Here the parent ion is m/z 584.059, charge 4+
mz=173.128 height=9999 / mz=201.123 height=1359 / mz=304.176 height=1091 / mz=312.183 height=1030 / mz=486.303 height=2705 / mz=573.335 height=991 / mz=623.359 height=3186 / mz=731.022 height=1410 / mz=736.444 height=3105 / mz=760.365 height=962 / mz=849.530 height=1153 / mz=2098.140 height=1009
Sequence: TVFRPPFDM[Oxidation]YDVLIHLTPR - probable
Modifications: oxidation on M9
Formula: C109H165N27O28S
Monoisotopic mass: 2332.2038 Da
Bonds covered: 5 of 18
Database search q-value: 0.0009
Organism: Mus musculus
Observed mass: 2332.207 Da
Annotated peaks:
173.128,a2
201.123,b2
304.176,int FR
312.183,y5^2+
486.303,y4
623.359,y5
736.444,y6
849.530,y7

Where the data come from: Organism of origin: Mus musculus. Recorded for this sample: material: macrophages; treatment: vehicle (PBS); extract: K-ε-GG ubiquitin remnant peptide enrichment. Proteolytic enzyme: trypsin. Setup: Q Exactive, HCD.